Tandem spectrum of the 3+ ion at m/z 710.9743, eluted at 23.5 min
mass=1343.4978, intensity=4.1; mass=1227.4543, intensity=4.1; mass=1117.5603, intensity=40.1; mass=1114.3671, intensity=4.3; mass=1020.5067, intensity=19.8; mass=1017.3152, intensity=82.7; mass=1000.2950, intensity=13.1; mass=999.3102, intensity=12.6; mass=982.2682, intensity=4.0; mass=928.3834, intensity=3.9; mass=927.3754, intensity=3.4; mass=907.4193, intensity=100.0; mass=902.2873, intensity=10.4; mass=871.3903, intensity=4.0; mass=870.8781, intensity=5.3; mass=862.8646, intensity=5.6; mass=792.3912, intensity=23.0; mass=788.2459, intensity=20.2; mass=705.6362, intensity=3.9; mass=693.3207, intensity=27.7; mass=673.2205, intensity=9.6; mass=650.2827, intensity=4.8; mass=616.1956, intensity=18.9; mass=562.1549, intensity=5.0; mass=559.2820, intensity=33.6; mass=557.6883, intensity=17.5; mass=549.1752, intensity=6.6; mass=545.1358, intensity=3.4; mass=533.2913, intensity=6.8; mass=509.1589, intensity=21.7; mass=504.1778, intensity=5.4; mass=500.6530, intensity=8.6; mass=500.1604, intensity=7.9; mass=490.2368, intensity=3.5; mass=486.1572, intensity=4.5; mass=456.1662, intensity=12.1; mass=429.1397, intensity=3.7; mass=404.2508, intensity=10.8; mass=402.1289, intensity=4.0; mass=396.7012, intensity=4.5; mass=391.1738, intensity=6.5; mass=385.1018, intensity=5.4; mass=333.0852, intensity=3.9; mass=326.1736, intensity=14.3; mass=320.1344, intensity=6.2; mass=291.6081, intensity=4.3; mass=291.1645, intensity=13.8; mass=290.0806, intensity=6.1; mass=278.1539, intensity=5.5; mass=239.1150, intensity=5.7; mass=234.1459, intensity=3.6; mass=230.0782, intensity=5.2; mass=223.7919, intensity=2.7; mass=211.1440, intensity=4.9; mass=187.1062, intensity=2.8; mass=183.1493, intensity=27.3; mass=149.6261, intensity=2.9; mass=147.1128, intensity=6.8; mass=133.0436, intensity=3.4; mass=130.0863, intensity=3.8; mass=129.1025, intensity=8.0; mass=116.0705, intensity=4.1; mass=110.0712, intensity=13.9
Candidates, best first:
1. [-17.0265]-QAHAVC[+57.0215]QQEQHYFNEMK, probability 0.90
PTMs: cyclisation to pyroglutamate on the N-terminus and carbamidomethylation on C6
Elemental formula: C91H131N27O29S2
Calculated mass: 2129.9047 Da
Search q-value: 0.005
Source protein: A-kinase anchor protein 9 (AKAP9, Q99996)
Location: 1476-1492
Species: Homo sapiens
Neutral mass: 2129.901 Da
Residues whose order the peaks leave open: Q1-H3, Q7-N14
Matched peaks:
mass=1343.4978, intensity=4.1, annotation=unassigned; mass=1227.4543, intensity=4.1, annotation=unassigned; mass=1117.5603, intensity=40.1, annotation=unassigned; mass=1114.3671, intensity=4.3, annotation=unassigned; mass=1020.5067, intensity=19.8, annotation=unassigned; mass=1017.3152, intensity=82.7, annotation=unassigned; mass=1000.2950, intensity=13.1, annotation=unassigned; mass=999.3102, intensity=12.6, annotation=unassigned; mass=982.2682, intensity=4.0, annotation=unassigned; mass=928.3834, intensity=3.9, annotation=unassigned; mass=927.3754, intensity=3.4, annotation=b15²⁺; mass=907.4193, intensity=100.0, annotation=unassigned; mass=902.2873, intensity=10.4, annotation=unassigned; mass=871.3903, intensity=4.0, annotation=unassigned; mass=870.8781, intensity=5.3, annotation=y13²⁺; mass=862.8646, intensity=5.6, annotation=b14²⁺; mass=792.3912, intensity=23.0, annotation=unassigned; mass=788.2459, intensity=20.2, annotation=unassigned; mass=705.6362, intensity=3.9, annotation=unassigned; mass=693.3207, intensity=27.7, annotation=unassigned; mass=673.2205, intensity=9.6, annotation=unassigned; mass=650.2827, intensity=4.8, annotation=b6; mass=616.1956, intensity=18.9, annotation=unassigned; mass=562.1549, intensity=5.0, annotation=unassigned; mass=559.2820, intensity=33.6, annotation=unassigned; mass=557.6883, intensity=17.5, annotation=unassigned; mass=549.1752, intensity=6.6, annotation=unassigned; mass=545.1358, intensity=3.4, annotation=unassigned; mass=533.2913, intensity=6.8, annotation=unassigned; mass=509.1589, intensity=21.7, annotation=unassigned; mass=504.1778, intensity=5.4, annotation=unassigned; mass=500.6530, intensity=8.6, annotation=unassigned; mass=500.1604, intensity=7.9, annotation=unassigned; mass=490.2368, intensity=3.5, annotation=b5; mass=486.1572, intensity=4.5, annotation=unassigned; mass=456.1662, intensity=12.1, annotation=unassigned; mass=429.1397, intensity=3.7, annotation=unassigned; mass=404.2508, intensity=10.8, annotation=unassigned; mass=402.1289, intensity=4.0, annotation=unassigned; mass=396.7012, intensity=4.5, annotation=unassigned; mass=391.1738, intensity=6.5, annotation=b4; mass=385.1018, intensity=5.4, annotation=unassigned; mass=333.0852, intensity=3.9, annotation=unassigned; mass=326.1736, intensity=14.3, annotation=unassigned; mass=320.1344, intensity=6.2, annotation=b3; mass=291.6081, intensity=4.3, annotation=unassigned; mass=291.1645, intensity=13.8, annotation=unassigned; mass=290.0806, intensity=6.1, annotation=unassigned; mass=278.1539, intensity=5.5, annotation=y2; mass=239.1150, intensity=5.7, annotation=unassigned; mass=234.1459, intensity=3.6, annotation=unassigned; mass=230.0782, intensity=5.2, annotation=unassigned; mass=223.7919, intensity=2.7, annotation=unassigned; mass=211.1440, intensity=4.9, annotation=unassigned; mass=187.1062, intensity=2.8, annotation=unassigned; mass=183.1493, intensity=27.3, annotation=unassigned; mass=149.6261, intensity=2.9, annotation=unassigned; mass=147.1128, intensity=6.8, annotation=y1; mass=133.0436, intensity=3.4, annotation=imm(C(cam)); mass=130.0863, intensity=3.8, annotation=y1-NH3; mass=129.1025, intensity=8.0, annotation=y1-H2O; mass=116.0705, intensity=4.1, annotation=unassigned; mass=110.0712, intensity=13.9, annotation=imm(H)

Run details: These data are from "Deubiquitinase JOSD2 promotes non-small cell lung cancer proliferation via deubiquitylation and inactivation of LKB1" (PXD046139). Biological source: Homo sapiens. The study asks how the deubiquitinase JOSD2 promotes non-small cell lung cancer growth, and it identifies LKB1 as a substrate whose kinase activity JOSD2 suppresses. The sample: material: cell lysate affinity pull-down. The peptides result from digestion with trypsin. Mass spectrometer Q Exactive Plus, fragmentation HCD.